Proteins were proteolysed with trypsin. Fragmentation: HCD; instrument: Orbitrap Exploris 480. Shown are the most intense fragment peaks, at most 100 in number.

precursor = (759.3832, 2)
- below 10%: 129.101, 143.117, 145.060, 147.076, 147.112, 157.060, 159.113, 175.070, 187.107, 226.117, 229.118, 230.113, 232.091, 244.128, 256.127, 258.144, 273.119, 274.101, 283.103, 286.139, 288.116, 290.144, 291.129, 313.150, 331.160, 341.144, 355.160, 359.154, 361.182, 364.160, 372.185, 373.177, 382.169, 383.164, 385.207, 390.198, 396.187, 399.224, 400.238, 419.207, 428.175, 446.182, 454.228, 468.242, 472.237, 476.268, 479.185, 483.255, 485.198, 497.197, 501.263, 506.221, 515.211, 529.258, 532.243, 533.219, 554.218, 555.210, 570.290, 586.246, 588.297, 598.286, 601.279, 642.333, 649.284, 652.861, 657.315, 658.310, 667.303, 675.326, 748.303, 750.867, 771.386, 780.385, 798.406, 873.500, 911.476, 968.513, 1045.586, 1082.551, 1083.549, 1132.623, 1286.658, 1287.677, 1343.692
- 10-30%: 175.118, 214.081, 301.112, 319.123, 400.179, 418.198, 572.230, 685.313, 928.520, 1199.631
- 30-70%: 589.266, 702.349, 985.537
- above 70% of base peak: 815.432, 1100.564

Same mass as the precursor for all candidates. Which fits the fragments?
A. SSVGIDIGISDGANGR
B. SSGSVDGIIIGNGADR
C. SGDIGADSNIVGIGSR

Result: B, SSGSVDGIIIGNGADR. The number of matched b and y ions is 5 for A, 16 for B and 3 for C.

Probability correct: 99%
Matched peaks: 175.118 = y1 | 290.144 = y2 | 361.182 = y3 | 532.243 = y5 | 589.266 = y6 | 702.349 = y7 | 815.432 = y8 | 928.520 = y9 | 985.537 = y10 | 1199.631 = y12 | 1286.658 = y13 | 1343.692 = y14 | 175.070 = b2 | 232.091 = b3 | 319.123 = b4 | 533.219 = b6 | 273.119 = y2-17 | 157.060 = b2-18 | 214.081 = b3-18 | 301.112 = b4-18 | 400.179 = b5-18 | 515.211 = b6-18 | 572.230 = b7-18 | 685.313 = b8-18 | 911.476 = b10-18 | 1082.551 = b12-18 | 147.076 = a2 | 291.129 = a4 | 750.867 = p-17^2 | 145.060 = int(SG) | 159.113 = int(SV-28) | 187.107 = int(SV) | 226.117 = int(GSV-18) | 244.128 = int(GSV) | 286.139 = int(DGI) | 331.160 = int(SGSV) | 359.154 = int(GSVD) | 385.207 = int(VDGI) | 399.224 = int(DGII) | 1083.549 = b12-18+i